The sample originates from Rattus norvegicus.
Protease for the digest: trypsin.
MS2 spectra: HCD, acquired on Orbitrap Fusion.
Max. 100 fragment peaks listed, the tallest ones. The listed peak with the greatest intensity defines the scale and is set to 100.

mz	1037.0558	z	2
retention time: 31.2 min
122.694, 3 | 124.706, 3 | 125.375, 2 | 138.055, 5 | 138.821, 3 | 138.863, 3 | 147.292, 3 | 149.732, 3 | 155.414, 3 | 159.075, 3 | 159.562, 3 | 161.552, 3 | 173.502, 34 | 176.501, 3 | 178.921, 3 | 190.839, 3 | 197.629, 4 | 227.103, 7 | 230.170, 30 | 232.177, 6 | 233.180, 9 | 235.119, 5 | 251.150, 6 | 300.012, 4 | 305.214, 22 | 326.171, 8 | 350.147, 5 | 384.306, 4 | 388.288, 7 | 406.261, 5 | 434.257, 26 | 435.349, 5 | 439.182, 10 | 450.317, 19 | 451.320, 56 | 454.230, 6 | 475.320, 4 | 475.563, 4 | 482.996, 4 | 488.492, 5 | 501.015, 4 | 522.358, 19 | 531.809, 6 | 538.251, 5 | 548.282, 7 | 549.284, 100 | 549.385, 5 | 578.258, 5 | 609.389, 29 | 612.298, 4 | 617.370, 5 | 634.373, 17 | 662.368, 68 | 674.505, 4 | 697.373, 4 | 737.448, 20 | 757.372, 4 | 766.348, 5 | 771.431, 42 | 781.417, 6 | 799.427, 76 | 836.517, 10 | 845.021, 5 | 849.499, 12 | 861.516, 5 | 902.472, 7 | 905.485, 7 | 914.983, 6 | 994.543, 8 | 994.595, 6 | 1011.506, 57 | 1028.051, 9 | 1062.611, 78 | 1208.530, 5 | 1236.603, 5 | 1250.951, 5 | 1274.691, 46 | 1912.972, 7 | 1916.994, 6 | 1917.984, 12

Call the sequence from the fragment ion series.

From precursor m/z 1037.0558 and charge 2+, the neutral mass comes to 2072.097 Da.

For the y series, read from the C-terminus and start from water plus a proton (19.018):
y1 451.320: +432.302 = K(+304.21)
y2 522.358: +71.038 = A
y3 609.389: +87.031 = S
y4 737.448: +128.059 = Q
y5 836.517: +99.069 = V
y7 1062.611: +226.094 = perhaps E + P (order unknown)
y9 1274.691: +212.080 = perhaps D + P (order unknown)
The last y ion falls 798.41 short of MH+, which corresponds to a gap that this step does not resolve

b ions in order from the N-terminus, measured from a proton (1.007):
b1 434.257: +433.250 = E with the terminal +304.21
b2 549.284: +115.027 = D
b3 662.368: +113.084 = L/I
b4 799.427: +137.059 = H
b6 1011.506: +212.079 = perhaps D + P (order unknown)

Combined: (+304.21)-EDLH[212.079 Da][226.094 Da]VQSAK(+304.21). These steps give only the mass of each gap. Read L as L or I.

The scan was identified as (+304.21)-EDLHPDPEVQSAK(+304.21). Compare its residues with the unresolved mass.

212.079 Da is PD, whose residues add up to 212.080.
226.094 Da is PE, whose residues add up to 226.095.
Calculated mass 2072.104 Da; observed 2072.097 Da.

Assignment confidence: 99%
Peak assignments:
159.075: internal-SA
227.103: internal-PE
235.119: internal-HP
251.150: internal-LH
305.214: whole tag
326.171: internal-PEV
350.147: internal-HPD
406.261: a1
434.257: b1
439.182: internal-PDPE
451.320: y1
454.230: internal-PEVQ
522.358: y2
531.809: y7 2+
538.251: internal-PDPEV
549.284: b2
609.389: y3
612.298: internal-PEVQSA
634.373: a3
662.368: b3
697.373: y10-H2O 2+
737.448: y4
771.431: a4
781.417: b4-H2O
799.427: b4
836.517: y5
1011.506: b6
1028.051: precursor-H2O 2+
1062.611: y7
1274.691: y9